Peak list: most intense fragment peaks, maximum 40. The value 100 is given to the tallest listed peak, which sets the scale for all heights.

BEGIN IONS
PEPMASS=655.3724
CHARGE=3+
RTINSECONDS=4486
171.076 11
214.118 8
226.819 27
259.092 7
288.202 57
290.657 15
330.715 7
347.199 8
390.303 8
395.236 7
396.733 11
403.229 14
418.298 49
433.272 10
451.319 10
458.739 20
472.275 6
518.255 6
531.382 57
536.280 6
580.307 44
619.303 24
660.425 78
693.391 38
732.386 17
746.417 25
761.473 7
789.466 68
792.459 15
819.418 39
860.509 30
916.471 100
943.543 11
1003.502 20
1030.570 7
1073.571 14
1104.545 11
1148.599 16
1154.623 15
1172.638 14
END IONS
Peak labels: 580.307 b3 | 693.391 b4 | 746.417 y6 | 1154.623 y10-H2O | 792.459 b5 | 1172.638 y10 | 1073.571 y9 | 433.272 b2 | 536.280 y4
First choice: (tmtpro)-AGM(ox)IVVNVNPLYTPR
Estimated confidence: near certain, 99%
Modifications: a TMTpro tag on the N-terminus and oxidation on M3
Formula: C82[13C]7H147N21[15N]2O24S
Calculated monoisotopic mass: 1963.0886 Da
Error: +3.5 ppm
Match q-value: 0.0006
Neutral mass: 1963.095 Da
Probable co-eluting peptide: (tmtpro)-IIEEATSPSLTDDLR, 3+, precursor 655.35. Ions: 288.202 y2 | 403.229 y3 | 518.255 y4 | 531.382 b2 | 619.303 y5 | 660.425 b3 | 732.386 y6 | 789.466 b4 | 819.418 y7 | 916.471 y8 | 1003.502 y9 | 1104.545 y10

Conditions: Digestion was done with trypsin. The mass spectrometer used for acquisition was Orbitrap Fusion Lumos.